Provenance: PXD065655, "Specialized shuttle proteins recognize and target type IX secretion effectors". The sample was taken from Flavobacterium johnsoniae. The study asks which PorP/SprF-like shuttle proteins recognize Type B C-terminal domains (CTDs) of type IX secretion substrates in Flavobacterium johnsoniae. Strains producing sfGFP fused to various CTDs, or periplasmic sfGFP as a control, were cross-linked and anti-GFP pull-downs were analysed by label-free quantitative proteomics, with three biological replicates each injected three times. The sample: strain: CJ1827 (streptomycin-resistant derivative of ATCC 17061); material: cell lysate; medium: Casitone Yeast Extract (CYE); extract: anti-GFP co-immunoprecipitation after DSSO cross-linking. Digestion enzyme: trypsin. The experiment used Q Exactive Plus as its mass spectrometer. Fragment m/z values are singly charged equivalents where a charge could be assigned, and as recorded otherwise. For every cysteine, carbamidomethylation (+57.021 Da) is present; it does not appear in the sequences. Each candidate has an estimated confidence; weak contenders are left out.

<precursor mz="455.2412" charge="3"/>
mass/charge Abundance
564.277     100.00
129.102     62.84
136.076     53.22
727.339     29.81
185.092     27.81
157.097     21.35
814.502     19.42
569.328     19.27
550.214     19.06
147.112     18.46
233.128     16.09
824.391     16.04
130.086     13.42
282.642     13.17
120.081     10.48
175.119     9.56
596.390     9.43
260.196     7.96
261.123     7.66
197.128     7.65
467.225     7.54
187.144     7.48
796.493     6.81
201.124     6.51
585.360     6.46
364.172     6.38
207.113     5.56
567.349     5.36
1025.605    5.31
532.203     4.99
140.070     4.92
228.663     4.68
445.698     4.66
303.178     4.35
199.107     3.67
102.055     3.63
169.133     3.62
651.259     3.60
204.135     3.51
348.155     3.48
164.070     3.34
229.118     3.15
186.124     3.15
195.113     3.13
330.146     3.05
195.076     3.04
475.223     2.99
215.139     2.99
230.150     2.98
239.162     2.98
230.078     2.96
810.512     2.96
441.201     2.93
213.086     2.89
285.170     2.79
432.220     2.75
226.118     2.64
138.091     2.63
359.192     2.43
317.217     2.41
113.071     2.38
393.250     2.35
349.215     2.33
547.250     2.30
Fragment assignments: E immonium at 102.055, y1-18 at 129.102, y1-17 at 130.086, Y immonium at 136.076, y1 at 147.112, a1 at 164.070, y4^2 at 228.663, y2 at 260.196, internal-TKE at 359.192, b7-18^2 at 445.698, b4-18 at 532.203, b4 at 550.214, y5-18 at 567.349, y5 at 585.360, b5 at 651.259, y7-18 at 796.493, y7 at 814.502
Call: [Formyl]-YDKDTKEPVIK, 0.85
Mods: formylation on the N-terminus | Molecular formula: C61H98N14O21 | Monoisotopic mass: 1362.7031 Da | Backbone bonds with an ion: 6 of 10 | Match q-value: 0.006 | Protein match: Small ribosomal subunit protein uS8 (rpsH, A5FN07) | Taxon: Flavobacterium johnsoniae | Neutral mass: 1362.702 Da | Order taken from the database: Y1-D4, P8-V9